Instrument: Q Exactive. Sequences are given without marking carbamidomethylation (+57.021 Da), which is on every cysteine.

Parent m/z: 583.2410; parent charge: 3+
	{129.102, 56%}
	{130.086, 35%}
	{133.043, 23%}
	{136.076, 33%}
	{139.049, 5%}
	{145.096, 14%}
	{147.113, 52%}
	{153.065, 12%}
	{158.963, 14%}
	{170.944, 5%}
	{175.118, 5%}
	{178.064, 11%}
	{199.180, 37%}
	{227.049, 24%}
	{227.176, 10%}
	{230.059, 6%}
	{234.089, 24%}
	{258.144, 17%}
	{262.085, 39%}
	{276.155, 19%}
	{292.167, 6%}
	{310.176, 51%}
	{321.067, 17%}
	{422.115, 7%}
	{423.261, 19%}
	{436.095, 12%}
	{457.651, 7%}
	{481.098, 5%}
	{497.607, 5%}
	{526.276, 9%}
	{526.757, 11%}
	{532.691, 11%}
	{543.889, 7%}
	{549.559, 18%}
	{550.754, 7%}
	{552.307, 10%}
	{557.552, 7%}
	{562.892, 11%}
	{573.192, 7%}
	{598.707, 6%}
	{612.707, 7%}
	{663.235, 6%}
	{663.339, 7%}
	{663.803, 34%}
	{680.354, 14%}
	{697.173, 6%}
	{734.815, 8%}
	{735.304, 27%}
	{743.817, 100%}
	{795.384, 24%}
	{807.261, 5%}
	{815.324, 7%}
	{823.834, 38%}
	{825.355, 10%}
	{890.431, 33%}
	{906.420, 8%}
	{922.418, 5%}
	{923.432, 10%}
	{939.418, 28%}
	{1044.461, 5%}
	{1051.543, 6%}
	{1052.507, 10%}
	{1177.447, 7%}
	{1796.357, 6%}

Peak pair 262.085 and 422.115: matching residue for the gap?
A residue mass of 160.031, that of cysteine (C) with carbamidomethylation, matches the observed gap of 160.030.

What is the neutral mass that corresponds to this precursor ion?
1746.701 Da, from (m/z − 1.00728) × 3.

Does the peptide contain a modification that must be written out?
The answer is no.

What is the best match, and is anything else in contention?
TCCCDKQDQELYK (confidence 0.99)

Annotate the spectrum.
147.11 [y1 +K] | 310.18 [y2 +Y] | 423.26 [y3 +L] | 552.31 [y4 +E] | 680.35 [y5 +Q] | 795.38 [y6 +D] | 923.43 [y7 +Q] | 1051.54 [y8 +K] | 526.28 [y8^2] | 663.80 [y10^2 +CD] | 743.82 [y11^2 +C] | 823.83 [y12^2 +C] | 549.56 [y12^3] | 262.09 [b2 +TC] | 422.12 [b3 +C] | 697.17 [b5 +CD] | 598.71 [b9^2] | 663.24 [b10^2 +E] | 129.10 [y1-18] | 130.09 [y1-17] | 292.17 [y2-18] | 663.34 [y5-17] | 906.42 [y7-17] | 734.82 [y11-18^2] | 735.30 [y11-17^2] | 815.32 [y12-17^2] | 807.26 [b6-18] | 234.09 [a2] | 321.07 [int(CC)] | 436.10 [int(CCD)] | 481.10 [int(CCC)] | 133.04 [Imm-C(cam)] | 136.08 [Imm-Y]